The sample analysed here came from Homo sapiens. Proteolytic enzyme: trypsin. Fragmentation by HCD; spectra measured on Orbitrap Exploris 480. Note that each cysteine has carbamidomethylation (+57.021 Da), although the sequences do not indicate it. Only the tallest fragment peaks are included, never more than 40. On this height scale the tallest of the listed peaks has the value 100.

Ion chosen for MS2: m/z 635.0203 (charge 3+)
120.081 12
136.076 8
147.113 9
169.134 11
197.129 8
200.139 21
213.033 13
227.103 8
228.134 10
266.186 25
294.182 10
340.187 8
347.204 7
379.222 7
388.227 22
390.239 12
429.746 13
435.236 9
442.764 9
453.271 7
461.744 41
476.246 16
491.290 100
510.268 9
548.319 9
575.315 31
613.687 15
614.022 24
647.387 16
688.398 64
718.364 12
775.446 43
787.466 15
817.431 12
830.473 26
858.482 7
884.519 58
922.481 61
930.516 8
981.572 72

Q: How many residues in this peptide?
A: The peptide has 17 residues.

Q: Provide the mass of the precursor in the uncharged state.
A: Result 1902.039 Da; calc: (m/z − 1.00728) × 3.

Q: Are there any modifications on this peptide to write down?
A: Yes. Reportable: oxidation on M8.

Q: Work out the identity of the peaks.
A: 169.134 [internal PV-CO]; 197.129 [internal PV]; 200.139 [internal VQ-CO]; 228.134 [internal VQ]; 294.182 [internal PPV]; 347.204 [y3]; 379.222 [b7-H2O++]; 388.227 [b7++]; 435.236 [b4]; 442.764 [y8++]; 461.744 [b8++]; 476.246 [y4]; 491.290 [y9++]; 510.268 [b9++]; 548.319 [b5]; 575.315 [y5]; 613.687 [precursor-CH4SO+++]; 614.022 [precursor-CH4SO+++ iso1]; 647.387 [b6]; 688.398 [y6]; 775.446 [b7]; 787.466 [y7]; 858.482 [b8-CH4SO]; 884.519 [y8]; 922.481 [b8]; 981.572 [y9]

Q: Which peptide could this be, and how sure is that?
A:
1) SPLHLVQM(ox)PPVIVETAR (high, 99%)

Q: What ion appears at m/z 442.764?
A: m/z 442.764 represents y8++, namely the last 8 residues (PVIVETAR), charge 2+.